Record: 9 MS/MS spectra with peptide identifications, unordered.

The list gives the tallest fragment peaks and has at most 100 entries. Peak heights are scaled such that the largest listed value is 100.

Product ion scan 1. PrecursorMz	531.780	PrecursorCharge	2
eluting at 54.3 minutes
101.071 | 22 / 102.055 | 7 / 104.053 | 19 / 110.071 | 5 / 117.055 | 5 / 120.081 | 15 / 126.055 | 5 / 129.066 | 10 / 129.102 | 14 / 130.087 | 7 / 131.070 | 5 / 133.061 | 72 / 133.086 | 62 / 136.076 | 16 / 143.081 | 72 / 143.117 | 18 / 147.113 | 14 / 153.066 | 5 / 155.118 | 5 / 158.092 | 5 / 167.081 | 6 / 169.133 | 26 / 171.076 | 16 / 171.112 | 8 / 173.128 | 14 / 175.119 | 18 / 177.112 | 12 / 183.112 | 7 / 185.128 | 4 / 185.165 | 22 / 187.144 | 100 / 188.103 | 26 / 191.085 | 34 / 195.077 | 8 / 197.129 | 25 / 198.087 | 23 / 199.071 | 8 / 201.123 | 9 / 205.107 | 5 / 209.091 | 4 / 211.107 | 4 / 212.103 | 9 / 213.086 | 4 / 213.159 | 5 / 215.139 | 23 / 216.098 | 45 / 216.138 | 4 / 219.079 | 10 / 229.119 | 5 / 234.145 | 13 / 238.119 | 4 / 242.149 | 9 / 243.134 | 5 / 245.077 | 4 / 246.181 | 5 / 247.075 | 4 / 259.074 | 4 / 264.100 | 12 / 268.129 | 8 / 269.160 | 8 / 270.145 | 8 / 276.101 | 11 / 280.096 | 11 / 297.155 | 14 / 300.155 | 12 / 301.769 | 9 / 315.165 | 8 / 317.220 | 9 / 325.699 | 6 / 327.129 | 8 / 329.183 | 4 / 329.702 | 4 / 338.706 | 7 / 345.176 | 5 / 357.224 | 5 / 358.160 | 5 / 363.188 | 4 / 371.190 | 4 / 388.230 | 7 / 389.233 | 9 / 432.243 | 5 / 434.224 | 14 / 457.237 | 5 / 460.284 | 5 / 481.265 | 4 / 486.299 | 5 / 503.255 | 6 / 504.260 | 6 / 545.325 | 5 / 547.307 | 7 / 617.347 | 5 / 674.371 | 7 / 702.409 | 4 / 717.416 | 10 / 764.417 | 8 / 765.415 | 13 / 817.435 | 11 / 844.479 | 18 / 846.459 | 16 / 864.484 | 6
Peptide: SMGLELDAVK
Reliability: 0.90
Competing matches: n/a
Peak annotations:
mz,ion
102.055,Imm-E
104.053,Imm-M
129.102,y1-H2O
130.087,y1-NH3
147.113,y1
191.085,a2
219.079,b2
246.181,y2
276.101,b3
317.220,y3
432.243,y4
545.325,y5
674.371,y6
844.479,y8

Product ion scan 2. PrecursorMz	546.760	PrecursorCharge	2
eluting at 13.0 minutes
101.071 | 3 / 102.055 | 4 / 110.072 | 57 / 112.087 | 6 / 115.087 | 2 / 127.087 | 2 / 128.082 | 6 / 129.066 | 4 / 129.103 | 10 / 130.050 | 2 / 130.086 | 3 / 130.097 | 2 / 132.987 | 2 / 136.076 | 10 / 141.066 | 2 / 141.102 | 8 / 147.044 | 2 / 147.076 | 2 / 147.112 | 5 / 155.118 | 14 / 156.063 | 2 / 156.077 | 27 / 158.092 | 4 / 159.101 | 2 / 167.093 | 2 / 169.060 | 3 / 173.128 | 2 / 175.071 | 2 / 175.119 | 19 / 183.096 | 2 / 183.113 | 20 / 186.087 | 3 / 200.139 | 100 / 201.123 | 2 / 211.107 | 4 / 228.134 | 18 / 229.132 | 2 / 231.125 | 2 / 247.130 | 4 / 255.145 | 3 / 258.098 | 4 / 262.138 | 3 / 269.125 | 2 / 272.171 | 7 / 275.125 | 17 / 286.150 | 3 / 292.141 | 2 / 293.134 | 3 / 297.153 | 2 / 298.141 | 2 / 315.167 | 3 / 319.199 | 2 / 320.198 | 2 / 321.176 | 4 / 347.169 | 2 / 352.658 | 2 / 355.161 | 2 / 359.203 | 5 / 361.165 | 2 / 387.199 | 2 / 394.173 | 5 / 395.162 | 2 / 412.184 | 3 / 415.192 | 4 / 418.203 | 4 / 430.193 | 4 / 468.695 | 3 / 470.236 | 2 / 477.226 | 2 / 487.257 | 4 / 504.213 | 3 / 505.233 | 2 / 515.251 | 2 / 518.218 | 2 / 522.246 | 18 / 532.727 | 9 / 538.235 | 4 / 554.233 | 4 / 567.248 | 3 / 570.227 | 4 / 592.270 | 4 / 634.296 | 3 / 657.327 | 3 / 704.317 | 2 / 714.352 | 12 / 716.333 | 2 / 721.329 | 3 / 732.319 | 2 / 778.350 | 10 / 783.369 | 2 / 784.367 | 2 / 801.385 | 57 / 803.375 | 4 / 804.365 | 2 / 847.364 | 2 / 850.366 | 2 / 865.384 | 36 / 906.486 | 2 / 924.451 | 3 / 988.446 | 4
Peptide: NISGSM[Oxidation]QSPR
Reliability: 0.99
Competing matches: n/a
Peak annotations:
mz,ion
101.071,Imm-Q
112.087,Imm-R-NH3
158.092,y1-NH3
175.119,y1
200.139,a2
211.107,b2-NH3
228.134,b2
255.145,y2-NH3
272.171,y2
297.153,b3-H2O
298.141,b3-NH3
315.167,b3
352.658,y6-NH3²⁺
355.161,b4-NH3
359.203,y3
361.165,y6²⁺
470.236,y4-NH3
487.257,y4
634.296,y5
657.327,y6-CH4SO
714.352,y7-CH4SO
721.329,y6
778.350,y7
801.385,y8-CH4SO
847.364,y8-H2O
865.384,y8

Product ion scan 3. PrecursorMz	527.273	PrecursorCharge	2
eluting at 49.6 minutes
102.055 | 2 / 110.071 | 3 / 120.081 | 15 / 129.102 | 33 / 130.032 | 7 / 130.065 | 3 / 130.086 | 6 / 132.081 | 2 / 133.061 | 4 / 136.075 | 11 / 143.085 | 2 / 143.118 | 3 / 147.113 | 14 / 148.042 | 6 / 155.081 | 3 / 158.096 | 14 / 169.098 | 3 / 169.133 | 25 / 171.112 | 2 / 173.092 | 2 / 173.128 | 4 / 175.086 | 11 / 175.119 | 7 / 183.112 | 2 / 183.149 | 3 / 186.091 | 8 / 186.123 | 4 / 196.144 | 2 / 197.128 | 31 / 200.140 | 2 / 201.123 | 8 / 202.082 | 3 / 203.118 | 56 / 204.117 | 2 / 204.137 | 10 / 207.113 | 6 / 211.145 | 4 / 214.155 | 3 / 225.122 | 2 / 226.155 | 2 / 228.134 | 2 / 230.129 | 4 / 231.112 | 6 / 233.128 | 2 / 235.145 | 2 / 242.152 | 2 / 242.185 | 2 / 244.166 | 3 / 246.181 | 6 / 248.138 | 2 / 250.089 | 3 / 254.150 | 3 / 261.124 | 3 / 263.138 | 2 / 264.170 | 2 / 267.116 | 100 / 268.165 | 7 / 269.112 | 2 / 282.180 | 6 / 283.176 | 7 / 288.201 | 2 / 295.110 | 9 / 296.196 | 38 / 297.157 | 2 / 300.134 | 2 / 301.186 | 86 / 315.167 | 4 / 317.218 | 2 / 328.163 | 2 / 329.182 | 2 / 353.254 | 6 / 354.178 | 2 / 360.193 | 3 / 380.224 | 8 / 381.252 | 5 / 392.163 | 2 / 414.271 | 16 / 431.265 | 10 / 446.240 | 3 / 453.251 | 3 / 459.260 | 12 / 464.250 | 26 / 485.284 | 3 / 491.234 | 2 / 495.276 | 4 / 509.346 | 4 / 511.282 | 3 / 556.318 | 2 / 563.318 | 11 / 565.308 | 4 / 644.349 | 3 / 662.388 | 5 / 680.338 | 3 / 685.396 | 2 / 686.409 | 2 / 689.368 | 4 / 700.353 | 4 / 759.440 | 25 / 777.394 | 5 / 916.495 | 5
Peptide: M[Oxidation]FPVVYPGK
Reliability: 0.90
Competing matches: n/a
Peak annotations:
mz,ion
120.081,Imm-F
129.102,y1-H2O
130.086,y1-NH3
136.075,Imm-Y
147.113,y1
186.123,y2-H2O
204.137,y2
231.112,b2-CH4SO
267.116,a2
283.176,y3-H2O
295.110,b2
296.196,internal PVV
301.186,y3
328.163,b3-CH4SO
360.193,internal VYP
380.224,y7²⁺
392.163,b3
446.240,y4-H2O
459.260,internal PVVY
464.250,y4
491.234,b4
495.276,precursor-CH4SO²⁺
563.318,y5
662.388,y6
689.368,b6-CH4SO
759.440,y7

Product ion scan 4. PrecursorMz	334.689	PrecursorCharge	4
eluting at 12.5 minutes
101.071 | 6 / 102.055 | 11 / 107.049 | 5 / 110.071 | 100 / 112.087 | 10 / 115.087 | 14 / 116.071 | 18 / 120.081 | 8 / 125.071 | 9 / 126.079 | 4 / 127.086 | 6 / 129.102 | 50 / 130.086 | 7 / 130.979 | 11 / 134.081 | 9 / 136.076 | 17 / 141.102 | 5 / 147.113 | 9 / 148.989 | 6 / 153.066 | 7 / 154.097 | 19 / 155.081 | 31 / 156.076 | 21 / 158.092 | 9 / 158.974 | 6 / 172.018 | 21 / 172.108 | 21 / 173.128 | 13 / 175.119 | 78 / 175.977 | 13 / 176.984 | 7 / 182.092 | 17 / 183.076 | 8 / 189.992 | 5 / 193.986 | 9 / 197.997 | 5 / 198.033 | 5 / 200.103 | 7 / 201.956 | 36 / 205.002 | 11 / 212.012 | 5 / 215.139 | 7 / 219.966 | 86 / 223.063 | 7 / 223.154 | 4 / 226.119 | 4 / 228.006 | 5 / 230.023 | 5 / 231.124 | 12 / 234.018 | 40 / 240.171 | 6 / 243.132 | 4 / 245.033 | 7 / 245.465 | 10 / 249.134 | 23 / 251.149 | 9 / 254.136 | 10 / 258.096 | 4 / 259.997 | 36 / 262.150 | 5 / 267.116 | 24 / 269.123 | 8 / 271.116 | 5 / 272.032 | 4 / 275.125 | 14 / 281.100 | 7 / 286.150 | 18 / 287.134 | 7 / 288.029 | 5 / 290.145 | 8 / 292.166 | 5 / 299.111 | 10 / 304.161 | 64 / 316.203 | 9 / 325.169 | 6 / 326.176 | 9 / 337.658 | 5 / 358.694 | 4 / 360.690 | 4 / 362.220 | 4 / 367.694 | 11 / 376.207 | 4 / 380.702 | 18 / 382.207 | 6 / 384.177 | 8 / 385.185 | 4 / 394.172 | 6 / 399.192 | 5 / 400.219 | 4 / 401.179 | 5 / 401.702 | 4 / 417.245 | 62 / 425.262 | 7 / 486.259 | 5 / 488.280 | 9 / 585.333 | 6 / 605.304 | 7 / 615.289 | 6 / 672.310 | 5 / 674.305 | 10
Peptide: KHIEKDPALER
Reliability: 0.99
Competing matches: n/a
Peak annotations:
mz,ion
102.055,Imm-E
110.071,Imm-H
112.087,Imm-R-NH3
125.071,b2-NH3²⁺
127.086,b3³⁺
158.092,y1-NH3
175.119,y1
249.134,b2-NH3
286.150,y2-H2O
287.134,y2-NH3
304.161,y2
362.220,b3-NH3
367.694,b6-NH3²⁺
376.207,b6²⁺
400.219,y3-NH3
417.245,y3
488.280,y4
585.333,y5

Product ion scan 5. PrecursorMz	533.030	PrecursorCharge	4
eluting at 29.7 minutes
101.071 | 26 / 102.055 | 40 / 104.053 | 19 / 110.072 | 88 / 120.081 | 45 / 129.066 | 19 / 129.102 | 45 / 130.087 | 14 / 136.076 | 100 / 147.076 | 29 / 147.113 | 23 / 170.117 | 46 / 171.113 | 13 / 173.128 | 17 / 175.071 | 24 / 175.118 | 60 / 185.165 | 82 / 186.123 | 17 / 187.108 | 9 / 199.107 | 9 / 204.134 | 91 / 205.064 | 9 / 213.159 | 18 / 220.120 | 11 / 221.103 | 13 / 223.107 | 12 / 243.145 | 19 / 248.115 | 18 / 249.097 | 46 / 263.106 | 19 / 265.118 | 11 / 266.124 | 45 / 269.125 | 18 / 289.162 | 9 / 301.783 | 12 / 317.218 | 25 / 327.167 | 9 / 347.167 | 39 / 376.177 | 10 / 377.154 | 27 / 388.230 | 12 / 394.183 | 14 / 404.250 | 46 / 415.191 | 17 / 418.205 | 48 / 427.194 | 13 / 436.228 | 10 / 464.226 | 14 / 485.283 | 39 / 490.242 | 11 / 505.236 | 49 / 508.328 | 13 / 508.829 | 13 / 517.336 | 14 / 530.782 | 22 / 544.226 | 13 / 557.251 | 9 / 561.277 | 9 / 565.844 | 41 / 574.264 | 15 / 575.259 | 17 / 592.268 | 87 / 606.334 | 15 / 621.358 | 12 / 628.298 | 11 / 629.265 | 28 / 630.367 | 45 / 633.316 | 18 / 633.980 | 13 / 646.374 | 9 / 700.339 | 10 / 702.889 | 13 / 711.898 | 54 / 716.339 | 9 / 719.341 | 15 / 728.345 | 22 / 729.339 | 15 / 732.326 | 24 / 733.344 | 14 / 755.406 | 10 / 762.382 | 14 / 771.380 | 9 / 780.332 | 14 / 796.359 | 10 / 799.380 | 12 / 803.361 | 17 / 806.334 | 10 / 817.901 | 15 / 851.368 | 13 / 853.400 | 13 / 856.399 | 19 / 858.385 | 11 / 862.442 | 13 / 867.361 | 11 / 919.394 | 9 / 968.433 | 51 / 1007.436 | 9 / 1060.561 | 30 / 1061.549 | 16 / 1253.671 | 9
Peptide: LVQHQPTQHPTSEELSIGK
Reliability: 0.99
Competing matches: n/a
Peak annotations:
mz,ion
101.071,Imm-Q
102.055,Imm-E
110.072,Imm-H
129.102,y1-H2O
130.087,y1-NH3
147.113,y1
185.165,a2
186.123,y2-H2O
187.108,y2-NH3
204.134,y2
213.159,b2
317.218,y3
327.167,internal QPT
394.183,internal QHQ
404.250,y4
464.226,internal HQPT
517.336,y5
530.782,y10²⁺
544.226,internal PTSEE
561.277,internal PTQHP
606.334,b5
646.374,y6
762.382,y14²⁺
817.901,y15-NH3²⁺
862.442,y8
1060.561,y10

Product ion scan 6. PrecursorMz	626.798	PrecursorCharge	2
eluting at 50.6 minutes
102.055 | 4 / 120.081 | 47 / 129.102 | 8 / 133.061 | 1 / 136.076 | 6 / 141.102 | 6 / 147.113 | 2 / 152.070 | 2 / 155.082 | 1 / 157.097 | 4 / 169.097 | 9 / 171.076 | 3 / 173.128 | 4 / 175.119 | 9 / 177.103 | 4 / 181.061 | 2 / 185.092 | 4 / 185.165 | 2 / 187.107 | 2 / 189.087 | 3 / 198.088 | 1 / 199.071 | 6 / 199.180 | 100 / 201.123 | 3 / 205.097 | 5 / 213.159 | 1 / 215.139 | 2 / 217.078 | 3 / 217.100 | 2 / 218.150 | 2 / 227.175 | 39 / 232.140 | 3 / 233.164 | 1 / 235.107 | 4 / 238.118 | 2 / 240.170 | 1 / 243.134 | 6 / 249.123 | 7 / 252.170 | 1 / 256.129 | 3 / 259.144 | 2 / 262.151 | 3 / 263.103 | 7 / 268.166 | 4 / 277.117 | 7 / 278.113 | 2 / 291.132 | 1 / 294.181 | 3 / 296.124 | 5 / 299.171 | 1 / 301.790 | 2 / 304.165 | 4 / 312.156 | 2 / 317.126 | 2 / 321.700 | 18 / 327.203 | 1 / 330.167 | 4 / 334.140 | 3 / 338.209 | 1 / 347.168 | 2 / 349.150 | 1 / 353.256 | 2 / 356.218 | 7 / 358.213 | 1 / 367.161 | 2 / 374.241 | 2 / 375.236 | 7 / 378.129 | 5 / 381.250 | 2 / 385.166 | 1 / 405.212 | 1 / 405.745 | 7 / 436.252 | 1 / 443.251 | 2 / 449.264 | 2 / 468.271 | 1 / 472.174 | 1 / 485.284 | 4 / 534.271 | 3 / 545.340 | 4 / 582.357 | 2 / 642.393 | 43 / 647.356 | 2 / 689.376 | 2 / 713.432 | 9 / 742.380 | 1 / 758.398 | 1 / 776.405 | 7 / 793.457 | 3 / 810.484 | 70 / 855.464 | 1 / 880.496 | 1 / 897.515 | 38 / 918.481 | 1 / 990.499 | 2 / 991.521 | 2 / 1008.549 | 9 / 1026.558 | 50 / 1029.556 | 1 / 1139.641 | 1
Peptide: FDDVELC[Carbamidomethyl]GVAK
Reliability: 0.90
Competing matches: n/a
Peak annotations:
mz,ion
102.055,Imm-E
120.081,Imm-F
129.102,y1-H2O
147.113,y1
201.123,y2-NH3
218.150,y2
235.107,a2
263.103,b2
374.241,y4
378.129,b3
534.271,y5
647.356,y6
758.398,y7-H2O
776.405,y7
990.499,y9

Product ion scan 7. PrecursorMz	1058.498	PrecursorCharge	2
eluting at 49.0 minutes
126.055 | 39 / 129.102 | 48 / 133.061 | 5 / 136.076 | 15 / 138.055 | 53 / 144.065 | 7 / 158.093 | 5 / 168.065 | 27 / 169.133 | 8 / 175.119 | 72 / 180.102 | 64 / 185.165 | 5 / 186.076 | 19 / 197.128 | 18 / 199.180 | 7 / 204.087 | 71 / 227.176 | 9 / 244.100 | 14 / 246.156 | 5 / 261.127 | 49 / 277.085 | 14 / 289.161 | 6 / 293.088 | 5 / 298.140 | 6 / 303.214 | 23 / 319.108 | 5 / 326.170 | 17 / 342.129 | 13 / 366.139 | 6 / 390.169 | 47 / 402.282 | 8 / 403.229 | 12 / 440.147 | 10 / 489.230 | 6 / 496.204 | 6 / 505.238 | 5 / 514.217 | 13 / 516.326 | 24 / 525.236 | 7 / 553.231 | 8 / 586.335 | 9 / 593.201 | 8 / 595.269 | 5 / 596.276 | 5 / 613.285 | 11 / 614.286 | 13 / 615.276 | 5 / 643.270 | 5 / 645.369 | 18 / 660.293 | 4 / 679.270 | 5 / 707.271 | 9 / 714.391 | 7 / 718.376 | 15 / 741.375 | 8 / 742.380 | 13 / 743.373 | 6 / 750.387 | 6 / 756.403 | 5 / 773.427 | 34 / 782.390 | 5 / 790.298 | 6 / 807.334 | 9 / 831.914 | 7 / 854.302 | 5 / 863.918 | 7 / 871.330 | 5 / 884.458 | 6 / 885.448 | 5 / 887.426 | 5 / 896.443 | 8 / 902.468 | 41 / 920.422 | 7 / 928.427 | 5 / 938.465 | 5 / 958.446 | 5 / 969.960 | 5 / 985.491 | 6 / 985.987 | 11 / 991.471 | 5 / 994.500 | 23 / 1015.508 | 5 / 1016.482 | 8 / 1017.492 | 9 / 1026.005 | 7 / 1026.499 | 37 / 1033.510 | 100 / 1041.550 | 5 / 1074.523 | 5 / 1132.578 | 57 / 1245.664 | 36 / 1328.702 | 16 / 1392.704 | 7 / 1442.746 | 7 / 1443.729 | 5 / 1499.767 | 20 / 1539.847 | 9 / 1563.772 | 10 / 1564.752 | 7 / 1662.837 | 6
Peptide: LM[Oxidation]EYGNM[Oxidation]LVMEQENVKR
Reliability: 0.99
Competing matches: n/a
Peak annotations:
mz,ion
136.076,Imm-Y
158.093,y1-NH3
175.119,y1
197.128,b2-CH4SO
261.127,b2
277.085,internal M[Oxidation]E
303.214,y2
319.108,internal GNM[Oxidation]
326.170,b3-CH4SO
390.169,b3
402.282,y3
440.147,internal M[Oxidation]EY
516.326,y4
525.236,a4
553.231,b4
645.369,y5
707.271,b6-NH3
750.387,y13-CH4SO²⁺
756.403,y6-NH3
773.427,y6
782.390,y13²⁺
807.334,b7-CH4SO
831.914,y14-CH4SO²⁺
854.302,b7-NH3
863.918,y14²⁺
871.330,b7
884.458,y7-H2O
885.448,y7-NH3
902.468,y7
920.422,b8-CH4SO
1015.508,y8-H2O
1016.482,y8-NH3
1017.492,y8-NH3 M+1
1026.499,precursor-CH4SO²⁺
1033.510,y8
1132.578,y9
1245.664,y10
1328.702,y11-CH4SO
1392.704,y11
1442.746,y12-CH4SO
1499.767,y13-CH4SO
1563.772,y13
1662.837,y14-CH4SO

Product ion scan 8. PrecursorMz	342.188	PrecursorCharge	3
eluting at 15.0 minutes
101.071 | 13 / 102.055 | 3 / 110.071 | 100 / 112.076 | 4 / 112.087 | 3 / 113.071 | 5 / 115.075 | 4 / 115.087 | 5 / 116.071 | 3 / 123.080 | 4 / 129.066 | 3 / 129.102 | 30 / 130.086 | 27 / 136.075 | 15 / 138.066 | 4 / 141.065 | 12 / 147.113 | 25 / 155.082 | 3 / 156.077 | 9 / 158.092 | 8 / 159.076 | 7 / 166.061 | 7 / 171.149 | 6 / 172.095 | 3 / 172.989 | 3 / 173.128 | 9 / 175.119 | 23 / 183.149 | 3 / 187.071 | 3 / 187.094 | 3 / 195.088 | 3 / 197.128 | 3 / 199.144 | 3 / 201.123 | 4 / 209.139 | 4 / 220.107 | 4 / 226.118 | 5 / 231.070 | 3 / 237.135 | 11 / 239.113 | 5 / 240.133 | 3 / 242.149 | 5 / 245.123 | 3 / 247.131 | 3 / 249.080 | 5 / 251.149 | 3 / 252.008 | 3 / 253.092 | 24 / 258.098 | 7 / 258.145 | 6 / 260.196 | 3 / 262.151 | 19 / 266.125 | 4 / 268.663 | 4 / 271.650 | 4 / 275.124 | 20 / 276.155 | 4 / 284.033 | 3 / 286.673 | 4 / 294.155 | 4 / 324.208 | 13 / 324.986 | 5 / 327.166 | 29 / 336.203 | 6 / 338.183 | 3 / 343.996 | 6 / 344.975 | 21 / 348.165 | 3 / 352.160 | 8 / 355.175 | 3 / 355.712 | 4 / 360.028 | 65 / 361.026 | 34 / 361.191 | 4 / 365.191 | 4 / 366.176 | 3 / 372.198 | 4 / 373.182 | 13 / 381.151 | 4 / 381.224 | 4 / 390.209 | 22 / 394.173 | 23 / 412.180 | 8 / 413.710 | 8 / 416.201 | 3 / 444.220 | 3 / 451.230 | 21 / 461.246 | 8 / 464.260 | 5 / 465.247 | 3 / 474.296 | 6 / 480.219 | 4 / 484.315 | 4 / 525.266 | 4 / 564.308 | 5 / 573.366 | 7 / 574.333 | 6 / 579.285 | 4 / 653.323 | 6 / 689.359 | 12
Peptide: VVHDLAQSR
Reliability: 0.99
Competing matches: n/a
Peak annotations:
mz,ion
101.071,Imm-Q
110.071,Imm-H
112.087,Imm-R-NH3
158.092,y1-NH3
171.149,a2
175.119,y1
187.094,y3-NH3²⁺
199.144,b2
226.118,b4²⁺
245.123,y2-NH3
262.151,y2
336.203,b3
352.160,internal VHD
366.176,internal HDL
372.198,y3-H2O
373.182,y3-NH3
390.209,y3
413.710,y7²⁺
444.220,y4-NH3
451.230,b4
461.246,y4
465.247,internal VHDL
564.308,b5
574.333,y5
689.359,y6

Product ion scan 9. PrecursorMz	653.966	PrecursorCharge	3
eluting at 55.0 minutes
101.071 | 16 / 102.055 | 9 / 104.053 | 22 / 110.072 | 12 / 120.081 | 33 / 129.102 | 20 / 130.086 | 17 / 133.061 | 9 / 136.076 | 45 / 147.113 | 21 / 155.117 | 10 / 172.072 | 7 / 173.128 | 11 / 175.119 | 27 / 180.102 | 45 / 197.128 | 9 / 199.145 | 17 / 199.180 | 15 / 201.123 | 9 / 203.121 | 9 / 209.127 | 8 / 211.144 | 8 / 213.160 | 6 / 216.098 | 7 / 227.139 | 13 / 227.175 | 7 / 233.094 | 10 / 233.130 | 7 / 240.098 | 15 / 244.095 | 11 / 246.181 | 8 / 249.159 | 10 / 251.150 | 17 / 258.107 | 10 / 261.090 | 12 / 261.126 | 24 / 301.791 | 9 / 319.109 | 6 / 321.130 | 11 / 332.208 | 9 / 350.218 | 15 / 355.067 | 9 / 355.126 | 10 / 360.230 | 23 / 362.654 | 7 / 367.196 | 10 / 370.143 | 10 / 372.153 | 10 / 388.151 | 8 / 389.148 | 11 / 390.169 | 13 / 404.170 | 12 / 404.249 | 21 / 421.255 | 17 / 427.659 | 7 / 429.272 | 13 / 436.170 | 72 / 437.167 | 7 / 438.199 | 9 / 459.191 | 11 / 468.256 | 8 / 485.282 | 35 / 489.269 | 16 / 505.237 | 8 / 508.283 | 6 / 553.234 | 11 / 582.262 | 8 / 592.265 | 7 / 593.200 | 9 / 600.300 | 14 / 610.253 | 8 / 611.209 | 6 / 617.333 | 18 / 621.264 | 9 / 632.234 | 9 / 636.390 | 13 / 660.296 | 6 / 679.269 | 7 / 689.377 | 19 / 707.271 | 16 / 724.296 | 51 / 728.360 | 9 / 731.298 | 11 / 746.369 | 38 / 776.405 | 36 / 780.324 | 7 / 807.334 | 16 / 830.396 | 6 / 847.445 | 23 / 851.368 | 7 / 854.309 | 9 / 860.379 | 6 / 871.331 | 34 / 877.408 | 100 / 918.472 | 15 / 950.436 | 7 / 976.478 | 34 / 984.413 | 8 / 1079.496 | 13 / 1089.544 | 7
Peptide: LM[Oxidation]EYGNM[Oxidation]LVMEQENVK
Reliability: 0.99
Competing matches: n/a
Peak annotations:
mz,ion
101.071,Imm-Q
102.055,Imm-E
104.053,Imm-M
129.102,y1-H2O
130.086,y1-NH3
136.076,Imm-Y
147.113,y1
197.128,b2-CH4SO
233.130,a2
246.181,y2
261.126,b2
319.109,internal GNM[Oxidation]
372.153,b3-H2O
389.148,internal MEQ
390.169,b3
489.269,y4
553.234,b4
582.262,a5
600.300,y5-NH3
610.253,b5
617.333,y5
660.296,b6-CH4SO
707.271,b6-NH3
724.296,b6
728.360,y6-H2O
746.369,y6
807.334,b7-CH4SO
854.309,b7-NH3
860.379,y7-NH3
871.331,b7
877.408,y7
976.478,y8
984.413,b8

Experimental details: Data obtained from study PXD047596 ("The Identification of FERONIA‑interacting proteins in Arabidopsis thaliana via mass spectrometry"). Taxon: Arabidopsis thaliana. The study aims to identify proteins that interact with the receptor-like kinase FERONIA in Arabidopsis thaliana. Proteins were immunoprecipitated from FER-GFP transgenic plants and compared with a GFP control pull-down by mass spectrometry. Proteins were digested with trypsin. Instrument: Q Exactive HF-X, HCD.